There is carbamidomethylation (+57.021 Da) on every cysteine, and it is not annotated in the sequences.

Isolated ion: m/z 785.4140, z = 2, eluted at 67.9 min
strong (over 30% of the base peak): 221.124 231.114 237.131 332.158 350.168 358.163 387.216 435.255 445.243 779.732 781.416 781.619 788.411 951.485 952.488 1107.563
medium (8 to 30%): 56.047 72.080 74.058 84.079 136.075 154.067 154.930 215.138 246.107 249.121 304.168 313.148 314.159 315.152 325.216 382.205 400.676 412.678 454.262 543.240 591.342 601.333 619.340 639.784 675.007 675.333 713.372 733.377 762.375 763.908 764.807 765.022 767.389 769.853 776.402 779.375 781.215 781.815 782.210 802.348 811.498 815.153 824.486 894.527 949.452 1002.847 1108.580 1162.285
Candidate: FTTIGVYLEDNAVK
Posterior probability: 0.90
PTMs: none
Error: +3.1 ppm
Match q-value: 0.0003
Neutral mass: 1568.813 Da
Order not shown by the fragments: F1-T2, G5-V6, E9-K14
Ion assignments: [(675.333, "y6"), (788.411, "y7"), (951.485, "y8"), (1107.563, "y10"), (249.121, "b2"), (350.168, "b3"), (619.340, "b6"), (231.114, "b2-H2O"), (332.158, "b3-H2O"), (445.243, "b4-H2O"), (601.333, "b6-H2O"), (221.124, "a2"), (776.402, "precursor-H2O²⁺"), (72.080, "imm. V"), (74.058, "imm. T"), (136.075, "imm. Y")]

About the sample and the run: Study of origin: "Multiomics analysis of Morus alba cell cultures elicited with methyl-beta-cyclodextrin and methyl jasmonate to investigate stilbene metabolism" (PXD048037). In terms of species, the sample is from Morus alba. Conditions of this sample: material: suspension culture cells; extract: total protein, phenol extraction, tryptic digest. Protease: trypsin. Instrument: 6550 iFunnel Q-TOF LC/MS (fragmentation by CID).